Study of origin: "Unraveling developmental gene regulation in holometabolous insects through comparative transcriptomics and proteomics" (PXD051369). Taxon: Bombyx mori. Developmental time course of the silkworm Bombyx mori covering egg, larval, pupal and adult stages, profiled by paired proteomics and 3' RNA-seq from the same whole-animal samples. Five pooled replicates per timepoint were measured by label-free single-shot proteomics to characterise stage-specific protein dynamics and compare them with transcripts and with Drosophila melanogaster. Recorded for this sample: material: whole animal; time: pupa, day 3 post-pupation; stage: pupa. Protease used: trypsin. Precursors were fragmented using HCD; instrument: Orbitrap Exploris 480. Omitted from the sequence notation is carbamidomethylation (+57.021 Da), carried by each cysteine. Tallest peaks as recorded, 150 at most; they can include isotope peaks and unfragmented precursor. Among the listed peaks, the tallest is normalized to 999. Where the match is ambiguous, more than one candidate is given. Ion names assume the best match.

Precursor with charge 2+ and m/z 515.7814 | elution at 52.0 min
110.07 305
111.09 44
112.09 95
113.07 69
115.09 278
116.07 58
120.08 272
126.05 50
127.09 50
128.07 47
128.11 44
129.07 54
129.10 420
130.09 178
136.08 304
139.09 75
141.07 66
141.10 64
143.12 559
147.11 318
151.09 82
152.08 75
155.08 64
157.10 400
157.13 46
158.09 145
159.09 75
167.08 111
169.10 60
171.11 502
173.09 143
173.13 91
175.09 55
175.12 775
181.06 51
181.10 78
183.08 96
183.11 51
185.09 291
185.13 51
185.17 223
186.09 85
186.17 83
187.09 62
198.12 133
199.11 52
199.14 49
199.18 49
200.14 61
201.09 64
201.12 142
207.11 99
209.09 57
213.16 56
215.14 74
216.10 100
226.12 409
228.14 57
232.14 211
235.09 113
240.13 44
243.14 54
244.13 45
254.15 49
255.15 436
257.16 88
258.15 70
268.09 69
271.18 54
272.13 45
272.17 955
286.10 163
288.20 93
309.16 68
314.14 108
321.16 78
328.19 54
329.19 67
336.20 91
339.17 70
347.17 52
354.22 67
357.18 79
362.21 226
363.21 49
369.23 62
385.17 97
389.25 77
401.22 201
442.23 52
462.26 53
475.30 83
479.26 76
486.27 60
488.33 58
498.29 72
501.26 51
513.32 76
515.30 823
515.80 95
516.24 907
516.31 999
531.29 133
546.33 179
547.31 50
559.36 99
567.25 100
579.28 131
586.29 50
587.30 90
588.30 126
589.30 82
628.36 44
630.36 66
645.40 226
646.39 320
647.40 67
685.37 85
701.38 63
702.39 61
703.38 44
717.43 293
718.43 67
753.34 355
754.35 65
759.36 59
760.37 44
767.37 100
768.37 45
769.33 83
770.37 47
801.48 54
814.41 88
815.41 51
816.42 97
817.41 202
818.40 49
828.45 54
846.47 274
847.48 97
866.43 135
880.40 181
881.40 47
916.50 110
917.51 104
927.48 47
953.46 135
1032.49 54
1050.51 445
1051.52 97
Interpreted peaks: 112.09: Imm-R-NH3 | 157.10: a2 | 158.09: y1-NH3 | 167.08: b2-H2O | 175.12: y1 | 185.09: b2 | 271.18: y5-H2O(2+) | 314.14: b3 | 357.18: a4 | 385.17: b4 | 389.25: y3 | 488.33: y4 | 559.36: y5 | 646.39: y6 | 647.40: y6 13C | 717.43: y7 | 718.43: y7 13C | 828.45: y8-H2O | 846.47: y8 | 847.48: y8 13C
Proposed peptide: (+42.01)-AAEASAVLTR
Certainty: 80%
Other candidates: nothing close